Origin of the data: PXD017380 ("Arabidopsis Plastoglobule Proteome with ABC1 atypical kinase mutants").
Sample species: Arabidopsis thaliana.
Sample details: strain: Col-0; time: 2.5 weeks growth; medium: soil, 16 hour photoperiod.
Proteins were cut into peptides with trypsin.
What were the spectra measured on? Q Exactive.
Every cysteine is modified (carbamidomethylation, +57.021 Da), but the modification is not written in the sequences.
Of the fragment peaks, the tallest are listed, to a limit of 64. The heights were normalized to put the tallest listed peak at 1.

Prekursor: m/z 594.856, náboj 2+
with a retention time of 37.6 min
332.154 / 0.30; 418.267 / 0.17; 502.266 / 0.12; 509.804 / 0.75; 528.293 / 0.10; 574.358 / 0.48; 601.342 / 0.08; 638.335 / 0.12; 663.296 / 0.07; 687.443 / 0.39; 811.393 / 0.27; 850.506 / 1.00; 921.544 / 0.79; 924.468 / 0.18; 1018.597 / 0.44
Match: GIPAYLGVLGTK, probability 99%
PTMs: none; Theoretical neutral mass: 1187.6914 Da; Bonds covered: 6 of 11; Order taken from the database: G1-I2, G7-V8, L9-K12
Interpreted peaks:
332.154 / 0.30 <?>; 418.267 / 0.17 <y4>; 502.266 / 0.12 <b5>; 509.804 / 0.75 <y10++>; 528.293 / 0.10 <?>; 574.358 / 0.48 <y6>; 601.342 / 0.08 <?>; 638.335 / 0.12 <?>; 663.296 / 0.07 <?>; 687.443 / 0.39 <y7>; 811.393 / 0.27 <?>; 850.506 / 1.00 <y8>; 921.544 / 0.79 <y9>; 924.468 / 0.18 <?>; 1018.597 / 0.44 <y10>